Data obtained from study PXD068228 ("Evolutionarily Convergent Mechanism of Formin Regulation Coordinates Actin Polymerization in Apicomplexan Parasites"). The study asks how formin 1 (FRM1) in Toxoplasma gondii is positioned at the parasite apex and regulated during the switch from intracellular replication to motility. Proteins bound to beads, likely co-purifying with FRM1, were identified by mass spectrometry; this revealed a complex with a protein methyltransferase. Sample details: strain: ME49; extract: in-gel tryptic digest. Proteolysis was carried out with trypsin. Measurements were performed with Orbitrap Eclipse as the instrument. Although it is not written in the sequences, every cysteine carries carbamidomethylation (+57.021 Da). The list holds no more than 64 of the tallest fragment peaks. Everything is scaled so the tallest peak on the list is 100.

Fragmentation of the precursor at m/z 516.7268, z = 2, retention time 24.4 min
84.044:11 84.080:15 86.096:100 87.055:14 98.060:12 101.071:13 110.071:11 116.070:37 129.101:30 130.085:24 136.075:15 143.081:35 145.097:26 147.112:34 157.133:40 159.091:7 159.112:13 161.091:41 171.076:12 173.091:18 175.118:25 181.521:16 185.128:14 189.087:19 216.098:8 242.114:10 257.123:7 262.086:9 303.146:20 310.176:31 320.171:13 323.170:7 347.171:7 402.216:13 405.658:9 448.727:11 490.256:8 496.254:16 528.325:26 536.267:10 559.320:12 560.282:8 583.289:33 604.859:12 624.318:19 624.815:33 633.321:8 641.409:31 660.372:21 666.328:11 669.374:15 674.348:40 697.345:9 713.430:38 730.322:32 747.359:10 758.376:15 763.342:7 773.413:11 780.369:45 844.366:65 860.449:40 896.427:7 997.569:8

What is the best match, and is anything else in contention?
1. STNM[Oxidation]SWYK (confidence 99%)

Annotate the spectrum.
y6: 844.366
y6-CH4SO: 780.369
a2: 161.091
y1: 147.112
y4: 583.289
y5: 730.322
y2: 310.176
y1-H2O: 129.101
y1-NH3: 130.085
b2: 189.087
y3: 496.254
Y immonium: 136.075
K-NH3 immonium: 84.080
N immonium: 87.055
b2-H2O: 171.076
y5-CH4SO: 666.328
W immonium: 159.091

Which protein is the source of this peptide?
Elongation factor 1-alpha (TGME49_286420, A0A125YKL3), residues 203 to 210.

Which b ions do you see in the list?
b2.

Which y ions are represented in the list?
y1, y2, y3, y4, y5 and y6.